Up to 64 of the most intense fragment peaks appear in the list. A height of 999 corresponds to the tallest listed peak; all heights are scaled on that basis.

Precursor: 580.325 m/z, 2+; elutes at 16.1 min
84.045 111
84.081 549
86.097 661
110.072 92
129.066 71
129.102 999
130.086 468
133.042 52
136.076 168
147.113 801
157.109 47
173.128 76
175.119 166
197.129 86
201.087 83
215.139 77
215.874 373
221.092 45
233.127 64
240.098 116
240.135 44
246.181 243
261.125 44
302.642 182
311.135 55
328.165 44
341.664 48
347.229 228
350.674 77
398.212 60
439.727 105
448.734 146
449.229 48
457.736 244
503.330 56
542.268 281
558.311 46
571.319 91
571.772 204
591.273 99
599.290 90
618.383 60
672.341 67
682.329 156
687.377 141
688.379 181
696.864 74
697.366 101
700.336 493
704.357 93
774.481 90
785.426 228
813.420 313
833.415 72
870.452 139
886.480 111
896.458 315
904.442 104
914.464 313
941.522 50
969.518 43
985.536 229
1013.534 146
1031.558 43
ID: RVGNDGTITVK
How sure: 0.99
Mods: none | Molecular formula: C48H86N16O17 | Calculated monoisotopic mass: 1158.6357 Da | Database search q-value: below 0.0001 | Protein: Heat shock protein 60 (EmuJ_001190900, A0A068XUP7) | Taxon: Echinococcus multilocularis | Precursor neutral mass: 1158.635 Da
What each peak is:
y1 147.11
y2 246.18
y3 347.23
y6 618.38
b5 542.27
b6 599.29
b7 700.34
b7++ 350.67
b8 813.42
b9 914.46
b9++ 457.74
b10 1013.53
y1-H2O 129.10
y1-NH3 130.09
y10-H2O 985.54
b7-H2O 682.33
b7-H2O++ 341.66
b8-H2O++ 398.21
b9-H2O 896.46
b9-H2O++ 448.73
b9-NH3++ 449.23
a7 672.34
a8 785.43
precursor-H2O++ 571.32
int. TI-H2O 197.13
int. TI 215.14
imm(K-NH3) 84.08
imm(L/I) 86.10

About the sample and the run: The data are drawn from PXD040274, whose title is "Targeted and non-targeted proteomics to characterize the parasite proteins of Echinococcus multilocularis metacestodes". Biological source: Echinococcus multilocularis. Recorded for this sample: material: metacestode vesicle tissue; method: nanoLC C18, Q Exactive, data-dependent label-free. Digestion was done with trypsin. How were the ions fragmented? By HCD.